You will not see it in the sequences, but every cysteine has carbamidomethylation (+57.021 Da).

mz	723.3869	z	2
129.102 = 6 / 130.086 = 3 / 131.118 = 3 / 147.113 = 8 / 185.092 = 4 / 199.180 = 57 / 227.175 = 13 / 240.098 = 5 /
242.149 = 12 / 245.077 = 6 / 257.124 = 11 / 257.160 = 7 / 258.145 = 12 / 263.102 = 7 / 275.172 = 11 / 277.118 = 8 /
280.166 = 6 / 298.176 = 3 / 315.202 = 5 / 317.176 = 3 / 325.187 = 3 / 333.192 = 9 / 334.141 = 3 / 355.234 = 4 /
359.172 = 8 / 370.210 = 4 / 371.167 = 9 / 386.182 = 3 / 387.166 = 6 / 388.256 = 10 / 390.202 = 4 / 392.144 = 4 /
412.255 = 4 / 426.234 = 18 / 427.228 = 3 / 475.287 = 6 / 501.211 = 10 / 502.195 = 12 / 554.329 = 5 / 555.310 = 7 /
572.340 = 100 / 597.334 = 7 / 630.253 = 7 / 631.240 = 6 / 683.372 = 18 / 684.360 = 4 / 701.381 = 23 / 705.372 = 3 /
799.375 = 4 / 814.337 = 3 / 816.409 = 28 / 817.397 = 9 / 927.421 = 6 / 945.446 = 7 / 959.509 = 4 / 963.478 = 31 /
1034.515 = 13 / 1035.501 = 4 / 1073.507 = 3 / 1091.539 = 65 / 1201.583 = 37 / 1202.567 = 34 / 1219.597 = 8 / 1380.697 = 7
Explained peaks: 147.11 [y1+], 275.17 [y2+], 388.26 [y3+], 475.29 [y4+], 572.34 [y5+], 701.38 [y6+], 816.41 [y7+], 963.48 [y8+], 1034.52 [y9+], 1091.54 [y10+], 1219.60 [y11+], 227.18 [b2+], 355.23 [b3+], 412.26 [b4+], 129.10 [y1-H2O+], 130.09 [y1-NH3+], 257.16 [y2-H2O+], 258.15 [y2-NH3+], 554.33 [y5-H2O+], 555.31 [y5-NH3+], 683.37 [y6-H2O+], 684.36 [y6-NH3+], 1201.58 [y11-H2O+], 1202.57 [y11-NH3+], 199.18 [a2+], 185.09 [int. PS], 242.15 [int. IQ], 245.08 [int. DE], 257.12 [int. QGA], 263.10 [int. FD], 280.17 [int. PSL-H2O], 298.18 [int. PSL], 334.14 [int. AFD], 370.21 [int. IQGA], 392.14 [int. FDE], 426.23 [int. PSLQ]
Best candidate: IIQGAFDEPSLQK (0.99)
Explained intensity: 79% | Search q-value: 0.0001 | Residues whose order the peaks leave open: none

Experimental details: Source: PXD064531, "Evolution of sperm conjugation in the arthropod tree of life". Sample conditions: organism: Cuerna striata; material: spermatostyles (pooled from several males); extract: SDS-PAGE gel slice, in-gel tryptic digest; fraction: gel slice 3. Cleavage enzyme: trypsin. The mass spectrometer was Orbitrap Fusion Lumos.